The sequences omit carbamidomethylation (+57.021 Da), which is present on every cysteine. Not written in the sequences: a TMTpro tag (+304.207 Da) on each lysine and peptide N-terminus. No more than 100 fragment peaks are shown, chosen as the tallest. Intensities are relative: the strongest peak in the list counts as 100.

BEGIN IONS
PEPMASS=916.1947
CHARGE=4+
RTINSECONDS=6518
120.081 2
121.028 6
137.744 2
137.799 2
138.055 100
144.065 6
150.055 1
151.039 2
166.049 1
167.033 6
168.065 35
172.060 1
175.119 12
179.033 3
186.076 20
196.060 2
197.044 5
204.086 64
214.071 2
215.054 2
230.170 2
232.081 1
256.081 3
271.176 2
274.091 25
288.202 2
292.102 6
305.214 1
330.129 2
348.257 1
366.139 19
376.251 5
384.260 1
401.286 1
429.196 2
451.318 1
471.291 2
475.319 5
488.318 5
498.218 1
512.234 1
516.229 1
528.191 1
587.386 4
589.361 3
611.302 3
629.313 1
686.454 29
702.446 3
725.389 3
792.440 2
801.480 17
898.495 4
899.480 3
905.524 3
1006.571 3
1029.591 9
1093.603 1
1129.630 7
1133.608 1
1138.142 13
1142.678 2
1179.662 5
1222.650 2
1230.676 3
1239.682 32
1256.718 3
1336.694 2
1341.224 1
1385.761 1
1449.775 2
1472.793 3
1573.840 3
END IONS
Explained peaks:
m/z 175.119: y1
m/z 288.202: y2
m/z 401.286: y3
m/z 488.318: y4
m/z 587.386: y5
m/z 686.454: y6
m/z 801.480: y7
m/z 1029.591: y9
m/z 1142.678: y10
m/z 1256.718: y11
m/z 1385.761: y12
m/z 1472.793: y13
m/z 1573.840: y14
m/z 376.251: b1
m/z 475.319: b2
m/z 589.361: b3
m/z 702.446: b4
m/z 1133.608: b8
m/z 271.176: y2-NH3
m/z 384.260: y3-NH3
m/z 471.291: y4-NH3
m/z 898.495: y8-H2O
m/z 899.480: y8-NH3
m/z 1239.682: y11-NH3
m/z 348.257: a1
m/z 138.055: HexNAc fragment
m/z 144.065: HexNAc fragment
m/z 168.065: HexNAc-2H2O
m/z 186.076: HexNAc-H2O
m/z 204.086: HexNAc
m/z 274.091: NeuAc-H2O
m/z 292.102: NeuAc
m/z 366.139: HexHexNAc
m/z 528.191: Hex2HexNAc
m/z 1138.142: Y0 2+
m/z 1341.224: Y2 2+
m/z 330.129: internal DDV
m/z 429.196: internal DDVV
m/z 305.214: tag ion
First choice: AVN(+1386.49)ITSENLIDDVVSLIR (90%)
Mods: an N-glycan of composition HexNAc3Hex3NeuAc1 on N3
Elemental formula: C146[13C]7H258N28[15N]2O71
Precursor error: -4.9 ppm
Cleavages seen: 16 of 17
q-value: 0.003
Measured neutral mass: 3660.750 Da
Order taken from the database: I10-D11

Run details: The sample derives from Homo sapiens. enzyme=trypsin. Spectra were recorded on Orbitrap Exploris 480 using HCD fragmentation.